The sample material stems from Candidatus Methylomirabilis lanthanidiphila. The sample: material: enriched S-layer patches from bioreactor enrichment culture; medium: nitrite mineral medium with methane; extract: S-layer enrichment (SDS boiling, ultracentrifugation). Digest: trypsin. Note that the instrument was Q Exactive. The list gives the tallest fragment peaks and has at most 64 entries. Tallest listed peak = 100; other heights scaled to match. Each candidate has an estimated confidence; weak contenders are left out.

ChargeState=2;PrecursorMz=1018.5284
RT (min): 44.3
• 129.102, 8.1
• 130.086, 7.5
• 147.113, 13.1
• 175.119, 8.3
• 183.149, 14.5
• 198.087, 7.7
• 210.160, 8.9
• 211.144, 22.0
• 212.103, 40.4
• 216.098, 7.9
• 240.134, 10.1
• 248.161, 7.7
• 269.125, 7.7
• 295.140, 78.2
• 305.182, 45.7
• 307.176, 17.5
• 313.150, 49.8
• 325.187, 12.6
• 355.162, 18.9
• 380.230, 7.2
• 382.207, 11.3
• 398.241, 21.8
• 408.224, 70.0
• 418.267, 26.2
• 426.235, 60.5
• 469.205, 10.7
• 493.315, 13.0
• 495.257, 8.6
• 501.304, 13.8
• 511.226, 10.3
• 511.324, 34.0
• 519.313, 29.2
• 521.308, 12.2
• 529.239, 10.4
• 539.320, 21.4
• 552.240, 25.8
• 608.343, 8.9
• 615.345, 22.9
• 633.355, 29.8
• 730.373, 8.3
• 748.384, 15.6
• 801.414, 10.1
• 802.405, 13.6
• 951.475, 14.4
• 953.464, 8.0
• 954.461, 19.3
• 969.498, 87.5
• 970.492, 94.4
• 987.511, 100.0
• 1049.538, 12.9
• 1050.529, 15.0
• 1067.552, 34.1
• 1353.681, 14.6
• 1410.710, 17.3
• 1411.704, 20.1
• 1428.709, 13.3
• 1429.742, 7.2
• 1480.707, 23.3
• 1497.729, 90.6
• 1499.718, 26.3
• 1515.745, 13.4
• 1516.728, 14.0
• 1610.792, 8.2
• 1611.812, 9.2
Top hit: none found